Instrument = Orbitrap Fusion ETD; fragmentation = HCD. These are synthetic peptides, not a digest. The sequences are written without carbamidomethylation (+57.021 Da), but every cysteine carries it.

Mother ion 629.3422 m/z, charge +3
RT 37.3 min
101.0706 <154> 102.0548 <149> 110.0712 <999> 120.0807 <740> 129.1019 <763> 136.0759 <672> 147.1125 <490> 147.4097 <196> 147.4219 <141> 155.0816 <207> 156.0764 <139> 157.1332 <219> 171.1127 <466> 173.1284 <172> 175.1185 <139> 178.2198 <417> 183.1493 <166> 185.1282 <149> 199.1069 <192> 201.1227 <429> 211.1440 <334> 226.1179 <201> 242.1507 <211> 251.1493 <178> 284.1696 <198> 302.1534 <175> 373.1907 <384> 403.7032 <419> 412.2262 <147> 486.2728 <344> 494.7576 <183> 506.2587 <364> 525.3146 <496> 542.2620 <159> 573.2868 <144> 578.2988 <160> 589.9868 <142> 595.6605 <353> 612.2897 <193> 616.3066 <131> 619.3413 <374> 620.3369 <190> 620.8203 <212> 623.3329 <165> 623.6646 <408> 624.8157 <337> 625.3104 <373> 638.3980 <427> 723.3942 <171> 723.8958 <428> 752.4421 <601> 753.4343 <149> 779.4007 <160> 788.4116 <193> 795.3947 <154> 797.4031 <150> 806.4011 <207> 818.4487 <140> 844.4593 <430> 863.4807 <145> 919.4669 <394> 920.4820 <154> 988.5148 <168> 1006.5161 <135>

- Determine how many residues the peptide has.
  The peptide is 16 residues long.

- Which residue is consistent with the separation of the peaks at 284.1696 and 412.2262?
  The gap comes to 128.0566. The residue that fits is glutamine (Q), residue mass 128.0586.

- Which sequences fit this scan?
  1. TPLEHLDLSQNLLQHK	almost certain, 99%

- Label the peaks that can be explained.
  101.0706 [imm. Q]; 102.0548 [imm. E]; 110.0712 [imm. H]; 129.1019 [y1-H2O]; 147.1125 [y1]; 171.1127 [a2]; 173.1284 [internal-LS-CO]; 183.1493 [internal-PL-CO]; 199.1069 [b2]; 201.1227 [internal-LS]; 211.1440 [internal-PL]; 242.1507 [internal-LQ]; 251.1493 [internal-HL]; 284.1696 [y2]; 403.7032 [b7++]; 412.2262 [y3]; 494.7576 [b9-H2O++]; 525.3146 [y4]; 578.2988 [b5]; 595.6605 [y15+++]; 616.3066 [b11-NH3++]; 623.3329 [p-H2O+++]; 623.6646 [p-NH3+++]; 624.8157 [b11++]; 625.3104 [b11++ 13C]; 638.3980 [y5]; 723.3942 [y12++]; 752.4421 [y6]; 753.4343 [y6 13C]; 779.4007 [y13-NH3++]; 806.4011 [b7]; 844.4593 [y14++]; 863.4807 [y7-NH3]; 919.4669 [b8]; 920.4820 [b8 13C]; 988.5148 [b9-H2O]; 1006.5161 [b9]